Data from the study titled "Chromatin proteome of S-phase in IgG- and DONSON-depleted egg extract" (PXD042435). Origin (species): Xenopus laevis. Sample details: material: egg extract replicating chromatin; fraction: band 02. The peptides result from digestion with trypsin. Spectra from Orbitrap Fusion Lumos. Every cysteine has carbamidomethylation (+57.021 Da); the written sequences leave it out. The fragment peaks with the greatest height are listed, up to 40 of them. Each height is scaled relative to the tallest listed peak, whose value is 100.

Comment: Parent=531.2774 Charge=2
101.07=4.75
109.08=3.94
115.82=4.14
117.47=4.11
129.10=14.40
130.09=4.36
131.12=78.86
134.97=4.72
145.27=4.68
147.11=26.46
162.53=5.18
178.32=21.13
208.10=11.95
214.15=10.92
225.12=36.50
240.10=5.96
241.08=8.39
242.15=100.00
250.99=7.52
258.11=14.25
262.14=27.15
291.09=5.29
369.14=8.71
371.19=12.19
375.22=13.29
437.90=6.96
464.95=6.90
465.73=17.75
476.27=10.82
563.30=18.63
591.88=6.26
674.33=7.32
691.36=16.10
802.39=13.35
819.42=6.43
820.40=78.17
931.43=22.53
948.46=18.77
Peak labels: immonium Q (101.07) | y1-H2O (129.10) | y1-NH3 (130.09) | y1 (147.11) | a2 (214.15) | b2-NH3 (225.12) | QE-H2O internal (240.10) | b2 (242.15) | QE internal (258.11) | y2 (262.14) | b3 (371.19) | y3 (375.22) | y8-H2O++ (465.73) | y4 (476.27) | y5 (563.30) | y6-NH3 (674.33) | y6 (691.36) | y7 (820.40) | y8-NH3 (931.43) | y8 (948.46)
Sequence: IQEQSTLDK, firm, 99%
Modifications: none | Chemical formula: C44H76N12O18 | Calculated monoisotopic mass: 1060.5401 Da | Mass error: +0.2 ppm | Intensity explained: 69% | Bonds covered: 8 of 8 | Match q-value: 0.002 | Neutral mass: 1060.540 Da | Stretches of unproven order: none